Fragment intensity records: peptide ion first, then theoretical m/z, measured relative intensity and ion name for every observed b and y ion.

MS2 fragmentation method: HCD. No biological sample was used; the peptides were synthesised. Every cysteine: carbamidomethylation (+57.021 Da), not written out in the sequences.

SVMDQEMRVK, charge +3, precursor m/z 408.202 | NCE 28
<pre>
{147.113, 100} (y1)
{187.108, 15} (b2)
{395.716, 6} (y6++)
{453.229, 24} (y7++)
{518.749, 47} (y8++)
{533.323, 16} (y4)
{662.365, 19} (y5)
{790.424, 12} (y6)
{905.451, 17} (y7)
</pre>

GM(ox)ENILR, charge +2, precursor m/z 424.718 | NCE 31
<pre>
{175.119, 26} (y1)
{205.064, 16} (b2)
{288.203, 20} (y2)
{334.107, 2} (b3)
{396.208, 4} (y6++)
{401.287, 13} (y3)
{448.150, 1} (b4)
{515.330, 35} (y4)
{561.234, 1} (b5)
{644.373, 100} (y5)
</pre>

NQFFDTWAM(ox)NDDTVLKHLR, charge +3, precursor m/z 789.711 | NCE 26
<pre>
{175.119, 10} (y1)
{243.109, 72} (b2)
{288.203, 4} (y2)
{390.177, 38} (b3)
{425.262, 15} (y3)
{553.357, 8} (y4)
{605.831, 7} (y10++)
{666.441, 5} (y5)
{679.348, 9} (y11++)
{714.867, 33} (y12++)
{807.906, 26} (y13++)
{858.430, 24} (y14++)
{866.557, 8} (y7)
{915.944, 45} (y15++)
{981.584, 6} (y8)
{989.478, 84} (y16++)
{1063.012, 100} (y17++)
{1096.611, 6} (y9)
{1357.689, 5} (y11)
</pre>